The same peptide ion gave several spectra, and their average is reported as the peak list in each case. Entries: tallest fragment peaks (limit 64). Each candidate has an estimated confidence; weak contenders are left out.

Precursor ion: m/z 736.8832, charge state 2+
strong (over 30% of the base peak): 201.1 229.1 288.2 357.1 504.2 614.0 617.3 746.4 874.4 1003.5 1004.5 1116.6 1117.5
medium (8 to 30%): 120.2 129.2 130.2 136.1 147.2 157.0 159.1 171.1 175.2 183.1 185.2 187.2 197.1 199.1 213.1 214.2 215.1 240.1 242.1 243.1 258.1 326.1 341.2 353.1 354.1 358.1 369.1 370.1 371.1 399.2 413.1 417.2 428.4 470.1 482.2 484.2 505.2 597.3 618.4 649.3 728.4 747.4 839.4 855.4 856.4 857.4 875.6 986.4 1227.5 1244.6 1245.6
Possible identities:
* VEQLEQELSELR, firm
PTMs: none
Calculated mass: 1471.7518 Da
Explained intensity: 65%
Fragment matches: 175.2 y1, 288.2 y2, 417.2 y3, 504.2 y4, 617.3 y5, 746.4 y6, 874.4 y7, 1003.5 y8, 1116.6 y9, 1244.6 y10, 229.1 b2, 357.1 b3, 470.1 b4, 856.4 b7, 157.0 y1-H2O, 399.2 y3-H2O, 857.4 y7-NH3, 986.4 y8-NH3, 614.0 y10-H2O^2, 839.4 b7-NH3, 201.1 a2, 358.1 b3 isotope, 505.2 y4 isotope, 618.4 y5 isotope, 747.4 y6 isotope, 875.6 y7 isotope, 1004.5 y8 isotope, 1117.5 y9 isotope, 1245.6 y10 isotope

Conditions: Source organism: Zea mays. Fragmentation technique: HCD. Fragments were measured at unit resolution, so match them within 0.5 m/z.